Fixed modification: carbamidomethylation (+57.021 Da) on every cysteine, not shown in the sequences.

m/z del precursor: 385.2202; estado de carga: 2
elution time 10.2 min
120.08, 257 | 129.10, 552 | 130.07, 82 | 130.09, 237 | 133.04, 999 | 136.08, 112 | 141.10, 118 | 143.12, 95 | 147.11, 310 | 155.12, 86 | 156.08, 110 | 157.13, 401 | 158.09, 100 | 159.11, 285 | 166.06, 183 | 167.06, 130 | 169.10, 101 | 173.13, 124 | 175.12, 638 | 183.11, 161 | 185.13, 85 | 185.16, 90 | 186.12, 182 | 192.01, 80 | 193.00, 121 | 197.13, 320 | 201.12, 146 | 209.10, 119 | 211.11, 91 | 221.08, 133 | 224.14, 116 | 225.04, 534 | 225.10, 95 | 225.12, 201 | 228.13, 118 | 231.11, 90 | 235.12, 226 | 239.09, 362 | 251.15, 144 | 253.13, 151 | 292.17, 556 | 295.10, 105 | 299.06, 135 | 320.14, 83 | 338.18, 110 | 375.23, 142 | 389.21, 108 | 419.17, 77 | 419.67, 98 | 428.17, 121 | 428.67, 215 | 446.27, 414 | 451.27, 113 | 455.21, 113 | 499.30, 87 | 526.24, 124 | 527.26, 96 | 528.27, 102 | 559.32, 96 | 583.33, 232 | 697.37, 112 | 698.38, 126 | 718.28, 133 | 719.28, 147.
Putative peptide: SVHALSR
Estimated probability: 90%
Other possibilities: none in contention
Modifications: none
Error: +2.1 ppm
Protein's organism: Homo sapiens
Neutral mass: 768.426 Da
Ion assignments:
y1 +R: 175.12
y3 +LS: 375.23
y4 +A: 446.27
y5 +H: 583.33
y5^2: 292.17
y1-17: 158.09
b2-18: 169.10
a2: 159.11

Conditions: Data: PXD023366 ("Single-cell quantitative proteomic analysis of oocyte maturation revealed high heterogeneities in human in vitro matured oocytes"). The material is from Homo sapiens. Conditions of this sample: material: oocyte (single cell); time: germinal vesicle stage; treatment: none (immature). The peptides come from proteins digested with trypsin. The mass spectrometer used was Q Exactive HF, with HCD as the fragmentation method.